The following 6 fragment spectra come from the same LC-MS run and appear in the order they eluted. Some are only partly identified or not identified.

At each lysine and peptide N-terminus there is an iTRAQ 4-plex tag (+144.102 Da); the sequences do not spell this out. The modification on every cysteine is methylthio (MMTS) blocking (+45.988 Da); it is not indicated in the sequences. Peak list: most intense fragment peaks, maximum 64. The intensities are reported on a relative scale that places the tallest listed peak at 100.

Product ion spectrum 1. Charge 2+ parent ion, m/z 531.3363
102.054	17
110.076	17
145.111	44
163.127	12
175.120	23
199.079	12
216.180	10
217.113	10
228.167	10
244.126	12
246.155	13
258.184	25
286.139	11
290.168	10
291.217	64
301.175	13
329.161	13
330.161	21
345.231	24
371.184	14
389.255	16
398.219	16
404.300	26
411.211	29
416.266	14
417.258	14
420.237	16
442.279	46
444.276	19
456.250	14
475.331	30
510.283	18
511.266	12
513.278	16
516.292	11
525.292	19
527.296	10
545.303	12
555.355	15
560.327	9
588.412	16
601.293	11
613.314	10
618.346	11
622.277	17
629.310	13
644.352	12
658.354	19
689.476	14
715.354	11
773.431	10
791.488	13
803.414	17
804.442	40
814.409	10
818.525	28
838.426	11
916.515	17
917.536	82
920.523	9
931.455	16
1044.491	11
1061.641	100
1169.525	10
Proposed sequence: VETIALK (85%); else something unlisted (15%)
Modified residues: only the fixed ones
Elemental formula: C43[13C]6H88N10[15N]2O13
Precursor mass error: -14.6 ppm
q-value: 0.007
Order not fixed by the main ion series: none
What each peak is:
y1+ 291.22
intact tag 145.11
y3+ 475.33
y6+ 818.53
y2+ 404.30
y5++ 345.23
imm E 102.05
y4+ 588.41
y5+ 689.48
b3-H2O+ 456.25
a1+ 216.18

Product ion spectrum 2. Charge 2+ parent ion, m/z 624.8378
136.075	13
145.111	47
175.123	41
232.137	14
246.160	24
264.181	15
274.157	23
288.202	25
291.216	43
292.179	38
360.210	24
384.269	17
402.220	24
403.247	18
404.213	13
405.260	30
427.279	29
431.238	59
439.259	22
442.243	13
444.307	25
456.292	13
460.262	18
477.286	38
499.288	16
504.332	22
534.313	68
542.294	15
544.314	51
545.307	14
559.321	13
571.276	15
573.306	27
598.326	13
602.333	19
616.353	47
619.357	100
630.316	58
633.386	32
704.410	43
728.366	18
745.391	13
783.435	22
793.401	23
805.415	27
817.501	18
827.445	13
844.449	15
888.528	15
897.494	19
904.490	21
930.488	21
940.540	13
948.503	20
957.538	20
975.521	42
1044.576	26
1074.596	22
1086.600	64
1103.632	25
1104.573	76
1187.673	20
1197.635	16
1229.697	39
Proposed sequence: EAGLDYPLAR (70%); else something unlisted (30%)
What each peak is:
y5+ 619.36
b5+ 630.32
y9+ 975.52
y2+ 246.16
b1+ 274.16
y4-NH3+ 439.26
y8+ 904.49
y5-NH3+ 602.33
y4+ 456.29
imm Y 136.08

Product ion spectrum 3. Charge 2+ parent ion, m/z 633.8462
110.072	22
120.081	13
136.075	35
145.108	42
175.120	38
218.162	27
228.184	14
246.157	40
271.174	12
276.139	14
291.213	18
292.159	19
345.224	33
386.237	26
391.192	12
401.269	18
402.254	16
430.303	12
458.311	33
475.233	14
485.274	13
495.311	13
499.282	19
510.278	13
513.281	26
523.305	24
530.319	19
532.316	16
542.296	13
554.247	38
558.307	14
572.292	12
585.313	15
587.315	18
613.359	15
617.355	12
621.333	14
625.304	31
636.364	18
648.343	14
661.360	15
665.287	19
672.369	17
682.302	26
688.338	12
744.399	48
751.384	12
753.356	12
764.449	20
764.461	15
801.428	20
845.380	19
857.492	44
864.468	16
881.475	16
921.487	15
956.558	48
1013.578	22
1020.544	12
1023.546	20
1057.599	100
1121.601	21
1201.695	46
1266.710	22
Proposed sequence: HAIGVNERAR (40%); else something unlisted (60%)
What each peak is:
y6+ 744.40
intact tag 145.11
y2+ 246.16
y1+ 175.12
y4-H2O+ 513.28
b4+ 523.31
parent+ 1266.71
imm H 110.07
y7+ 801.43
y3+ 402.25
a4+ 495.31

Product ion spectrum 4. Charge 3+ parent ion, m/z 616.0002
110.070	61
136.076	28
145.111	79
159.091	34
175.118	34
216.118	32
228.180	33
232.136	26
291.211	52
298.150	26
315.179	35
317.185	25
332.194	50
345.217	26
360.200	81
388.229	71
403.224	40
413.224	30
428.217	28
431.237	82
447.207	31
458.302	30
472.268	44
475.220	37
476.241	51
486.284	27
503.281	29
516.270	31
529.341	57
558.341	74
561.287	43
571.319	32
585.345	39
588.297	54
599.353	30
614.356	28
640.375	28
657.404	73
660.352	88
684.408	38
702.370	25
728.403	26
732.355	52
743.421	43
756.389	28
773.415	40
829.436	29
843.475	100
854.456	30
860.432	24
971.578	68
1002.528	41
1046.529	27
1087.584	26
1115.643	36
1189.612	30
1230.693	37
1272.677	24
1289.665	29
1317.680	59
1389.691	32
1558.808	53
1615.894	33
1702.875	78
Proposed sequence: no confident match

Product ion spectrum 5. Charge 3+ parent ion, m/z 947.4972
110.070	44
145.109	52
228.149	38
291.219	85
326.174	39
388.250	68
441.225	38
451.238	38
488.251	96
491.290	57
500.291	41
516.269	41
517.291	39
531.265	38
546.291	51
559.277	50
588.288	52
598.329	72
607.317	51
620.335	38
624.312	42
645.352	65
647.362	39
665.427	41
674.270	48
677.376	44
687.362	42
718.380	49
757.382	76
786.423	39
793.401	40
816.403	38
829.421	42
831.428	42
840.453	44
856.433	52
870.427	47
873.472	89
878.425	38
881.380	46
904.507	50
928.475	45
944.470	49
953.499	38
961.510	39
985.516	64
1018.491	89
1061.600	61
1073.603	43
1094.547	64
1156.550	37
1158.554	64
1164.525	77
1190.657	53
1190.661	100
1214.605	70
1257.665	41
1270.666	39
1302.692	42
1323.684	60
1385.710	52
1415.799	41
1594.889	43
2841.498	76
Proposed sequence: unassigned

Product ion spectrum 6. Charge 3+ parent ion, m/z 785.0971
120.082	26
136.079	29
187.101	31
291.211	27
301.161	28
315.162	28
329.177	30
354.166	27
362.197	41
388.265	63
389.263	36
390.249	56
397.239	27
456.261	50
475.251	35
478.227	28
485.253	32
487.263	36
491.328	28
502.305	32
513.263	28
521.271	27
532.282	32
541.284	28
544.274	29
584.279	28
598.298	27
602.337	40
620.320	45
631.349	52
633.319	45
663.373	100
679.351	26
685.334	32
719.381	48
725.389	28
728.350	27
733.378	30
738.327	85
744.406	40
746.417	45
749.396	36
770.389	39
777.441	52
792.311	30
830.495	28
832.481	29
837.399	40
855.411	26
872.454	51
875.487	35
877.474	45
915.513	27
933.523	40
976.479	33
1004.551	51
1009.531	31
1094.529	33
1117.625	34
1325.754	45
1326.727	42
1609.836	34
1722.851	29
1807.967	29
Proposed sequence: no peptide assigned

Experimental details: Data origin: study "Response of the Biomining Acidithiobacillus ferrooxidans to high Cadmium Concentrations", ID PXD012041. This one is from Acidithiobacillus ferrooxidans ATCC 53993. The study asks how the biomining acidophile Acidithiobacillus ferrooxidans ATCC 53993 copes with high cadmium concentrations. Cells grown without cadmium, cells adapted to 100 mM CdSO4 and cells given a 60 min shock in 75 mM CdSO4 were compared by iTRAQ 4-plex quantitative proteomics. The three labelled samples were pooled into one mix, which was injected three times as technical replicates. Cells washed, sonicated; proteins precipitated, reduced (TCEP), alkylated (MMTS), trypsin-digested, iTRAQ 4-plex labelled (114 control, 115 adapted 100 mM CdSO4, 116 75 mM CdSO4 shock), pooled; nanoLC C18 250 min gradient, TripleTOF 5600 IDA. Recorded for this sample: strain: ATCC 53993; material: cells; itraq mix: control (114), adapted to 100 mM CdSO4 (115), 60 min shock in 75 mM CdSO4 (116). The proteins had been digested by trypsin. Instrument | TripleTOF 5600.